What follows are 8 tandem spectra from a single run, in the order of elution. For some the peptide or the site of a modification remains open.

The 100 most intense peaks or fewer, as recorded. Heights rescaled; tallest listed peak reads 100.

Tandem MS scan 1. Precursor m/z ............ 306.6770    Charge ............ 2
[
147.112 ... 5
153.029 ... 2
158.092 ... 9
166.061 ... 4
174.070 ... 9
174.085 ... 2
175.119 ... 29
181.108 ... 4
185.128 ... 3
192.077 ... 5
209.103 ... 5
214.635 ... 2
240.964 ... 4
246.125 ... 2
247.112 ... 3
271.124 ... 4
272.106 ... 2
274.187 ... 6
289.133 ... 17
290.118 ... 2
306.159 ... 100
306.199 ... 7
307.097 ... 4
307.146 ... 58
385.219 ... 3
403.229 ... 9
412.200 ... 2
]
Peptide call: none found

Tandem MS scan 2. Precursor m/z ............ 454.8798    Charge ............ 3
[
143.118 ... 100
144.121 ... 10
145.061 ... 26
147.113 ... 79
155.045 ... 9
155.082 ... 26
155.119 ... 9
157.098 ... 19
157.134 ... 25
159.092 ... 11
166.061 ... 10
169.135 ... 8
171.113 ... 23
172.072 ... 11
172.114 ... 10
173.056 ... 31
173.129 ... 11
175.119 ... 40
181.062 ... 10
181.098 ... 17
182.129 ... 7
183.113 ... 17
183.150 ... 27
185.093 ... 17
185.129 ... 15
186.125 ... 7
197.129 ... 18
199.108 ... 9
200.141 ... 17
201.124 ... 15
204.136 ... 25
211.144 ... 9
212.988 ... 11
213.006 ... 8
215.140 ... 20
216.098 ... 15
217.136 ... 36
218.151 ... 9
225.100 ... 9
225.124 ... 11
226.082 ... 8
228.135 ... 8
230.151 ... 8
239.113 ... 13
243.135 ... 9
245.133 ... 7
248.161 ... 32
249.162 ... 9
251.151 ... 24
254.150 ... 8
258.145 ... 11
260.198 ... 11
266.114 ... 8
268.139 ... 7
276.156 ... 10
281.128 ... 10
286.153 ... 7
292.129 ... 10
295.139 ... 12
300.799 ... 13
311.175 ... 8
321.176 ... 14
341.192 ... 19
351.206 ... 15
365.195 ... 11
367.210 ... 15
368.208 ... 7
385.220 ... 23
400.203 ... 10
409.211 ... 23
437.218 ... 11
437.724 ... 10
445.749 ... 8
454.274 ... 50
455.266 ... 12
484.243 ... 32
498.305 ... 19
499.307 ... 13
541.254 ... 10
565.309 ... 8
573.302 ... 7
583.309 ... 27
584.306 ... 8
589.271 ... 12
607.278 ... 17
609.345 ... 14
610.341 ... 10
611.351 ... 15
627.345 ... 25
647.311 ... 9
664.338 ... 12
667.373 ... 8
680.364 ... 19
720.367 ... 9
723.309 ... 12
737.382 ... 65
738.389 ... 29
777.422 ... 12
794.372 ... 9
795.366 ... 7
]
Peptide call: unknown
Seems to contain ions of: GIGPVYSSK, 2+, precursor 454.25. Ions: y1 = 147.113, b2 = 171.113, b3 = 228.135, y3 = 321.176, y4 = 484.243, y5 = 583.309, y6 = 680.364, y7 = 737.382

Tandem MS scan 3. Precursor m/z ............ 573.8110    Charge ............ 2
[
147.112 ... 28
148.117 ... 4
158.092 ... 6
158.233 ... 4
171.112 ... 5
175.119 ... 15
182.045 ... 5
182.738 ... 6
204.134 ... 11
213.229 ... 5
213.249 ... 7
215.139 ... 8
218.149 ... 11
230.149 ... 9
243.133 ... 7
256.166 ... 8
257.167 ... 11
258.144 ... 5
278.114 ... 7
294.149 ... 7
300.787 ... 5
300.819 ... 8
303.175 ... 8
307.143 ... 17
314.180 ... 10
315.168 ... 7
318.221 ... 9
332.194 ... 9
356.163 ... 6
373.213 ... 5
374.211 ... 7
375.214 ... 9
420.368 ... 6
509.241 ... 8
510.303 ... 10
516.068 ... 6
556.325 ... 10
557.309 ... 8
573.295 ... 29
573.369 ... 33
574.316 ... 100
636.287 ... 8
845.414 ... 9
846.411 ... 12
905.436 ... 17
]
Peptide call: none found

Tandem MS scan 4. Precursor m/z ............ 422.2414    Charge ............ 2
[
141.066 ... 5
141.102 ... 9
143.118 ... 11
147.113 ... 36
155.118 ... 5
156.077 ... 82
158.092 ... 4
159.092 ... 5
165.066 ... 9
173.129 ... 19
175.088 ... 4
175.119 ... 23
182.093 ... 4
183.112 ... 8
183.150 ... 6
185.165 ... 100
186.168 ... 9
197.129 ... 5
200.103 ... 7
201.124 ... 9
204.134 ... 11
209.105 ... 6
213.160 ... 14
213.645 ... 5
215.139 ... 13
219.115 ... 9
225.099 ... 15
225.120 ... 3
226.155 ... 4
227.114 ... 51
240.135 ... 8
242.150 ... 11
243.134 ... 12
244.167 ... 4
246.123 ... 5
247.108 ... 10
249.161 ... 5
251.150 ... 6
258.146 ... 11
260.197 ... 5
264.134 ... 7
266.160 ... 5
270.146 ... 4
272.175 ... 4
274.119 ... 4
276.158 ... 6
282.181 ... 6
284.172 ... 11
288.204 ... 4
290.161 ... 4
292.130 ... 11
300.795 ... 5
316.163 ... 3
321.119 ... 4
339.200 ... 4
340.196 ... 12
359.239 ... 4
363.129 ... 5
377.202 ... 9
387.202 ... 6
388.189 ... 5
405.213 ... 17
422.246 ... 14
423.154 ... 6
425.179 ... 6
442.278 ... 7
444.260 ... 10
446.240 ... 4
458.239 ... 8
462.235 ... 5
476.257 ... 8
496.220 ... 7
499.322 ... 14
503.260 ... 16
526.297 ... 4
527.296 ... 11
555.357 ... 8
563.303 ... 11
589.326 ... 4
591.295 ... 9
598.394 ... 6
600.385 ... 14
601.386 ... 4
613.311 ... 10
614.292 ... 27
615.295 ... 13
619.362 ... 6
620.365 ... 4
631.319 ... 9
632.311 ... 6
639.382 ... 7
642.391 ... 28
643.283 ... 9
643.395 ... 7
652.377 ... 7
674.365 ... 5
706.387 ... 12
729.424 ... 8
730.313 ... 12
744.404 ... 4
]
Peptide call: VLPFDPR, 0.60 / another sequence or form, 0.40
Fragment ions: y1-NH3 = 158.092, y1 = 175.119, a2 = 185.165, a2 13C = 186.168, b2 = 213.160, y2 = 272.175, y5^2 = 316.163, y3 = 387.202, y5-H2O = 613.311, y5-NH3 = 614.292, y5-NH3 13C = 615.295, y5 = 631.319, y6 = 744.404
Further peaks fit a co-eluting peptide: KPFAM(+15.99)ISVTEK, 3+, precursor 422.90. Ions: y1 = 147.113, b2 = 226.155, y2 = 276.158, y3 = 377.202, b4 = 444.260, y5 = 563.303, b5 = 591.295

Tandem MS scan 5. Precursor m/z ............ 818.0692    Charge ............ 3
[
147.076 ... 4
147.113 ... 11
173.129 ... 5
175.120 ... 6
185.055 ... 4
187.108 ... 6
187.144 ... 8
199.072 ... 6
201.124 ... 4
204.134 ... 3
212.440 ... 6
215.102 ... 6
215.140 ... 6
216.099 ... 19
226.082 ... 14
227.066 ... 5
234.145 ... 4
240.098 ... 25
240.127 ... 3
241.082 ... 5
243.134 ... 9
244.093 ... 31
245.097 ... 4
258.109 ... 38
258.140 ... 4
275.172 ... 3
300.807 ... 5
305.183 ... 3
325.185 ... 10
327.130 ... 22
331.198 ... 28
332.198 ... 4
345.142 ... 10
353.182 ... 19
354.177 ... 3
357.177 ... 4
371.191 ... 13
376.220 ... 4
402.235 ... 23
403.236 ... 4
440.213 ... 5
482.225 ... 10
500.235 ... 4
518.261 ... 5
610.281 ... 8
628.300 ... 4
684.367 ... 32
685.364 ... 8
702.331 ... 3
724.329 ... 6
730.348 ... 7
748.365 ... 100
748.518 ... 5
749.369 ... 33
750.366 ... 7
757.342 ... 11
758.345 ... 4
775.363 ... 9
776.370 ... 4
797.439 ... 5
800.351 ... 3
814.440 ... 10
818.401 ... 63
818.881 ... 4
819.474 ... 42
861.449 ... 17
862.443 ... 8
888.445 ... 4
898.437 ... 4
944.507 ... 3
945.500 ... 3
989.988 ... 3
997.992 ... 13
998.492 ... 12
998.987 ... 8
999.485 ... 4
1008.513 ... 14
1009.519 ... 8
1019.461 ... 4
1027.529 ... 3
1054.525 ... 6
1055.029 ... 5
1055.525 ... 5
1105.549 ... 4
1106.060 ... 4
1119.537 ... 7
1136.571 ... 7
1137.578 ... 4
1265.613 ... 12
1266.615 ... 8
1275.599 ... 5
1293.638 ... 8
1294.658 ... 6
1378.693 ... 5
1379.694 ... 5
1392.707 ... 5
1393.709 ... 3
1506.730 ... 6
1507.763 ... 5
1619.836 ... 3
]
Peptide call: unidentified
Seems to contain ions of: EQIEQFIPQM(+15.99)TAGK, 2+, precursor 818.40. Ions: y1 = 147.113, y2 = 204.134, b2 = 258.109, y3 = 275.172, b3 = 371.191, y4 = 376.220, b4 = 500.235, y7 = 748.365, b6 = 775.363, y8 = 861.449, b7 = 888.445, y9 = 1008.513, y10 = 1136.571, y11 = 1265.613

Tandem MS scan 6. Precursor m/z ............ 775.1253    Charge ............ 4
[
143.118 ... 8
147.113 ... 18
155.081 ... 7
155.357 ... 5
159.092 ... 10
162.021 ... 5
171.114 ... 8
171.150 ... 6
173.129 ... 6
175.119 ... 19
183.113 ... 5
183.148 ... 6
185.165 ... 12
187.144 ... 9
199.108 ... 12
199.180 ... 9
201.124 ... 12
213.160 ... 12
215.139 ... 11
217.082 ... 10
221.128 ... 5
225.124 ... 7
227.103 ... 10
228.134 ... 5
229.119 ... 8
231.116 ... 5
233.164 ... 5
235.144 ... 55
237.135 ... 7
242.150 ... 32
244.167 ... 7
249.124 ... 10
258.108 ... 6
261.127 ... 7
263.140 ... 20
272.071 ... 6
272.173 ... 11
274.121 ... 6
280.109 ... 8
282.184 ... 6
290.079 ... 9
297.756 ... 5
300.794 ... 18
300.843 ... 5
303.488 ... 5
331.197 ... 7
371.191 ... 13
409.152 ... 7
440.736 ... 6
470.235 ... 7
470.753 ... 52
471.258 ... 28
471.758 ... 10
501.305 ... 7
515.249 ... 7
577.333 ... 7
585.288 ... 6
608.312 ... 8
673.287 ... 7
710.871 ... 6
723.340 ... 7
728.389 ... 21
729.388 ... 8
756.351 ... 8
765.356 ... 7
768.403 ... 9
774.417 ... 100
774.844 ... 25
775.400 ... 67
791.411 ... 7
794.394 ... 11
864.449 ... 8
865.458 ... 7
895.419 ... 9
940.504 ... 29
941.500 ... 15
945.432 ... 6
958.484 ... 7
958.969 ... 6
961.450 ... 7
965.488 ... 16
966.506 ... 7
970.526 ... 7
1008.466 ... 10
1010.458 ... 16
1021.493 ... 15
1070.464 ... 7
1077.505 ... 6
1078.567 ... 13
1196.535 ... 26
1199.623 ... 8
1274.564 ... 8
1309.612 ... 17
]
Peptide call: not identified

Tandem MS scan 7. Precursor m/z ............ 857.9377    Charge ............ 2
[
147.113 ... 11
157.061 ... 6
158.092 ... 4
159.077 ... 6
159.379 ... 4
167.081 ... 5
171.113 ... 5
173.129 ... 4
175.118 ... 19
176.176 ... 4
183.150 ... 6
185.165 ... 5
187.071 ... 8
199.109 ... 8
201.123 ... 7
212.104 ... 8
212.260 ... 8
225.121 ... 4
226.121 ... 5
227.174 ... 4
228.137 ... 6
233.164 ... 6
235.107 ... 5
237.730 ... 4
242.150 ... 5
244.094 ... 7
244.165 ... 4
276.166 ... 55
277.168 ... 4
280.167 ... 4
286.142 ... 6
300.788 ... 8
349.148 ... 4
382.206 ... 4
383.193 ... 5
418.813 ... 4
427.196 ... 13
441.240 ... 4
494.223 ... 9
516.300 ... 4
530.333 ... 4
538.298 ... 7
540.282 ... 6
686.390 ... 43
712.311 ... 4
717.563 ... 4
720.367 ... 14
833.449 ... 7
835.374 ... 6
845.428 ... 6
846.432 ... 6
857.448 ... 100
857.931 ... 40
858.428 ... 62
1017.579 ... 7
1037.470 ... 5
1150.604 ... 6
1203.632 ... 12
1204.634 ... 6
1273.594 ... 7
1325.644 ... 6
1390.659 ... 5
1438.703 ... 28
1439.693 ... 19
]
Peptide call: EPVGEGEALLGM(+15.99)DLLR, 0.90
Formula: C73H123N19O26S; Residues whose order the peaks leave open: E1-G4, G6-E7, A8-L9, G11-L15
Fragment ions: y1-NH3 = 158.092, y1 = 175.118, a2 = 199.109, b4 = 383.193, b5-H2O = 494.223, y6 = 720.367, y7 = 833.449, prec^2 = 857.931, prec^2 13C = 858.428, y9 = 1017.579, y11 = 1203.632, y11 13C = 1204.634

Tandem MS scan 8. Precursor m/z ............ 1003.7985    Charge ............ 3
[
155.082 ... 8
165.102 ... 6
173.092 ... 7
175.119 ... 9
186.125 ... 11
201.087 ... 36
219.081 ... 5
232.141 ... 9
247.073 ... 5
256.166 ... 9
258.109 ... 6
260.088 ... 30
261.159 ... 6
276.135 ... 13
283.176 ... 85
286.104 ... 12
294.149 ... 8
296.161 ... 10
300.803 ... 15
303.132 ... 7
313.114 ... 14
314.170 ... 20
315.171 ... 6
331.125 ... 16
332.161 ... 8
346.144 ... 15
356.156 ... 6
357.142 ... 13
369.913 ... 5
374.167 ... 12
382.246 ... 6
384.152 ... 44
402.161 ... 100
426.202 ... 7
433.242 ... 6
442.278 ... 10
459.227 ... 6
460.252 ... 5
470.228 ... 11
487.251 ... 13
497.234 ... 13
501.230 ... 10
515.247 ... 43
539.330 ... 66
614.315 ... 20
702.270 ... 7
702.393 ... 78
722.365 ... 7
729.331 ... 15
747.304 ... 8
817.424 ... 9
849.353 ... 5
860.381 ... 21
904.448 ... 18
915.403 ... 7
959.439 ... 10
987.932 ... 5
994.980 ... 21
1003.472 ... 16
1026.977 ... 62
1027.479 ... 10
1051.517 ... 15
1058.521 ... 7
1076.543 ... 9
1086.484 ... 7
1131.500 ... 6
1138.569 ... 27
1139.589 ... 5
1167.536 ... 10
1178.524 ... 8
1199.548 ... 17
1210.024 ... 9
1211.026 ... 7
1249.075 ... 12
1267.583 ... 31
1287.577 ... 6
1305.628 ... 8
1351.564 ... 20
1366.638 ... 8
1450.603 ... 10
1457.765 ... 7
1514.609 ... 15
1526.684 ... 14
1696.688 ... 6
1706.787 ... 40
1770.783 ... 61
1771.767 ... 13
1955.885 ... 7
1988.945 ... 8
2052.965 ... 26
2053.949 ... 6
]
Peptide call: no reliable match
Seems to contain ions of: SGDAAIVDMVPGKPM(+15.99)C(+57.02)VESFSDYPPLGR, 3+, precursor 1004.47. Ions: y1 = 175.119, y2 = 232.141, b3 = 260.088, b4 = 331.125, b5 = 402.161, y4 = 442.278, b6 = 515.247, y5 = 539.330, b7 = 614.315, y6 = 702.393, y7 = 817.424, b9 = 860.381, y8 = 904.448, y9 = 1051.517, y15 = 1770.783

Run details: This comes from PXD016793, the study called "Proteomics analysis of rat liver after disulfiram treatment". Species: Rattus norvegicus. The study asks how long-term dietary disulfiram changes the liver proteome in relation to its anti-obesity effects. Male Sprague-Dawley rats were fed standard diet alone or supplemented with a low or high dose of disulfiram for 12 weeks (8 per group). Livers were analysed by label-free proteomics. Recorded for this sample: strain: Sprague-Dawley; material: liver; treatment: none (standard diet alone); dose: 0 mg/kg body weight; medium: standard diet; time: 12 weeks. The protein sample was treated with trypsin for digestion. Data were collected with HCD fragmentation on Q Exactive.